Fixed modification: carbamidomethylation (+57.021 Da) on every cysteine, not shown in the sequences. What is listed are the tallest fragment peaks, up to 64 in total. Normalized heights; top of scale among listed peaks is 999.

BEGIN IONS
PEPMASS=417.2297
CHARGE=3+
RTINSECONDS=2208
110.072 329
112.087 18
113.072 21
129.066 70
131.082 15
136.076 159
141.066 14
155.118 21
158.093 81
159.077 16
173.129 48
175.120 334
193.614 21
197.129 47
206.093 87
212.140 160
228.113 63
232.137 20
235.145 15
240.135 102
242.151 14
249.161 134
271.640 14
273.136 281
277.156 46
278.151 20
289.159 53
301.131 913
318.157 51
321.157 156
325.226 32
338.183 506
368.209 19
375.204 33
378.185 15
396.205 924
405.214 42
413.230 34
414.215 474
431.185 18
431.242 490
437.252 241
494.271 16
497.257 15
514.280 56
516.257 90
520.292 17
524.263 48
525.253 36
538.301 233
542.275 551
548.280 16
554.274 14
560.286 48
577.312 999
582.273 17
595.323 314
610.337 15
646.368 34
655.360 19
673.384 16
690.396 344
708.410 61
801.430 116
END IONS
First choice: HYIQLGTVYR
Reliability: 0.99
PTMs: none
Protein: 5'-nucleotidase domain-containing protein 3 (NT5DC3, Q86UY8)
Protein positions: 166-175
Stretches of unproven order: H1-Y2
Fragment annotation: 110.072 imm. H, 112.087 imm. R-NH3, 131.082 int GT-CO, 136.076 imm. Y, 141.066 int GT-H2O, 158.093 y1-NH3, 159.077 int GT, 175.120 y1, 242.151 int IQ, 249.161 int YI-CO, 271.640 b4(2+), 273.136 a2, 277.156 int YI, 289.159 y5-H2O(2+), 301.131 b2, 321.157 y2-NH3, 338.183 y2, 396.205 b3-H2O, 405.214 int YIQ, 414.215 b3, 437.252 y3, 514.280 a4, 520.292 y4-H2O, 524.263 b4-H2O, 525.253 b4-NH3, 538.301 y4, 542.275 b4, 577.312 y5-H2O, 595.323 y5, 655.360 b5, 690.396 y6-H2O, 708.410 y6

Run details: Taxonomy: Homo sapiens. How were the ions fragmented? By HCD.